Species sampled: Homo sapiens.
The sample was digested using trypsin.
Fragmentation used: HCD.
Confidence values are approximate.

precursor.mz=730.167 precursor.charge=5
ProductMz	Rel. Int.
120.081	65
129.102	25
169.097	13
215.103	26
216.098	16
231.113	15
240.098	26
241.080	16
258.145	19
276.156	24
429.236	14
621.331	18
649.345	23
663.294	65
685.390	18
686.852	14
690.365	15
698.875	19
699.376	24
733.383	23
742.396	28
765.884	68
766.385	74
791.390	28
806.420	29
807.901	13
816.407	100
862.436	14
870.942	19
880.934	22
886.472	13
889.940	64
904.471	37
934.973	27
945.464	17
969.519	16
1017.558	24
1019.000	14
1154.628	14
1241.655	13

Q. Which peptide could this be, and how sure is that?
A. VDLTGKAKGPSENVSQEQFTASMSHLLKGNSEEK, 99%

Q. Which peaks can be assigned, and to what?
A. {"immonium F": 120.081, "y1-H2O": 129.102, "b2": 215.103, "SQ internal": 216.098, "y2-H2O": 258.145, "y2": 276.156, "b4": 429.236, "y11++": 621.331, "b13++": 649.345, "y6": 663.294, "b7": 685.390, "y12++": 686.852, "b14-NH3++": 690.365, "b14++": 698.875, "b14++ isotope": 699.376, "b15-H2O++": 733.383, "b15++": 742.396, "y14++": 765.884, "y14++ isotope": 766.385, "y7": 791.390, "b16++": 806.420, "y15-NH3++": 807.901, "y15++": 816.407, "b17-NH3++": 862.436, "b17++": 870.942, "y16-H2O++": 880.934, "y8-H2O": 886.472, "y16++": 889.940, "y8": 904.471, "b18++": 934.973, "y9": 1017.558, "y10": 1154.628, "y11": 1241.655}